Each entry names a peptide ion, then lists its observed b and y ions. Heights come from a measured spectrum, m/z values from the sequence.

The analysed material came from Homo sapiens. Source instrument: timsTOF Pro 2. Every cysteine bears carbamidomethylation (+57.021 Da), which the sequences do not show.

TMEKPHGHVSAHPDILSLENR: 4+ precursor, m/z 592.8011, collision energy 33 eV
588.285:48% <b11 2+>;618.321:61% <y5>;844.489:52% <y7>;939.982:100% <y17 2+>;1056.568:38% <y9>;1351.696:9% <y12>

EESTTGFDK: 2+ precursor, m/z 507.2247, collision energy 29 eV
409.208:53% <y3>;466.230:53% <y4>;567.277:94% <y5>;668.325:100% <y6>;755.357:94% <y7>;884.400:33% <y8>

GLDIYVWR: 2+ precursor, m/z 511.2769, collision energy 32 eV
286.140:18% <b3>;361.198:12% <y2>;399.224:12% <b4>;460.267:15% <y3>;562.287:6% <b5>;623.330:100% <y4>
736.414:49% <y5>;851.441:57% <y6>;964.525:5% <y7>

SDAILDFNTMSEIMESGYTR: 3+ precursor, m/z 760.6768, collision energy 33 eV
478.729:72% <y8 2+>;583.283:85% <y5>;712.326:100% <y6>;762.367:88% <b7>;956.451:98% <y8>;1085.493:32% <y9>
1324.573:73% <b12>

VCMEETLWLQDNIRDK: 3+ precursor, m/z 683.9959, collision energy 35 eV
260.106:49% <b2>;323.188:66% <y5 2+>;418.241:50% <y3>;501.272:25% <y8 2+>;520.189:27% <b4>;531.325:30% <y4>
594.312:16% <y9 2+>;645.368:39% <y5>;650.854:51% <y10 2+>;701.378:29% <y11 2+>;750.280:28% <b6>;760.395:68% <y6>
765.899:100% <y12 2+>;830.420:24% <y13 2+>;863.364:32% <b7>;888.453:70% <y7>;895.941:84% <y14 2+>;975.956:79% <y15 2+>
1001.537:67% <y8>;1049.443:20% <b8>;1162.527:28% <b9>;1187.617:46% <y9>;1300.701:18% <y10>;1530.791:21% <y12>

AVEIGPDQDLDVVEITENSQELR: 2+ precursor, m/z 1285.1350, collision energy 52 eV
413.239:89% <b4>;470.261:50% <b5>;545.304:100% <y4>;682.341:8% <b7>;746.379:39% <y6>;976.469:59% <y8>
1252.606:70% <b12>

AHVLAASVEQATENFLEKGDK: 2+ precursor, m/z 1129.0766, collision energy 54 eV
308.172:62% <b3>;421.256:68% <b4>;447.256:100% <y4>;492.293:32% <b5>;563.330:46% <b6>;576.299:41% <y5>
650.362:15% <b7>;689.383:60% <y6>;749.430:39% <b8>;836.451:35% <y7>;878.473:32% <b9>;950.494:46% <y8>
1006.532:33% <b10>;1077.569:33% <b11>;1180.584:28% <y10>;1607.791:50% <y14>

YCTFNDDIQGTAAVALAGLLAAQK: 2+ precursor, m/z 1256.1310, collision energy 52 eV
417.246:31% <y4>;530.330:53% <y5>;643.414:34% <y6>;700.435:31% <y7>;771.472:100% <y8>;801.287:73% <b6>
884.556:50% <y9>;916.314:52% <b7>;955.594:27% <y10>;1029.398:45% <b8>;1054.662:40% <y11>;1125.699:24% <y12>
1196.736:27% <y13>;1354.805:17% <y15>

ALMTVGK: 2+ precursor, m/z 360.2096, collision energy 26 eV
204.134:47% <y2>;303.203:100% <y3>;404.250:92% <y4>;535.291:72% <y5>;648.375:44% <y6>

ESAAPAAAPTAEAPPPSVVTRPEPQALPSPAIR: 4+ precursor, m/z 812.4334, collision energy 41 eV
288.119:42% <b3>;359.156:30% <b4>;456.209:32% <b5>;456.293:27% <y4>;525.309:35% <y10 2+>;527.246:28% <b6>
589.830:9% <y11 2+>;598.283:52% <b7>;638.356:39% <y12 2+>;640.378:14% <y6>;669.320:79% <b8>;716.407:24% <y13 2+>
753.462:4% <y7>;766.373:20% <b9>;766.931:26% <y14 2+>;816.465:37% <y15 2+>;865.999:36% <y16 2+>;867.421:44% <b10>
909.515:37% <y17 2+>;938.458:25% <b11>;958.042:71% <y18 2+>;1006.568:100% <y19 2+>;1049.610:39% <y10>;1055.094:75% <y20 2+>
1067.500:24% <b12>;1090.613:35% <y21 2+>;1138.537:33% <b13>;1155.134:29% <y22 2+>;1235.590:9% <b14>;1275.706:31% <y12>
1289.703:41% <y25 2+>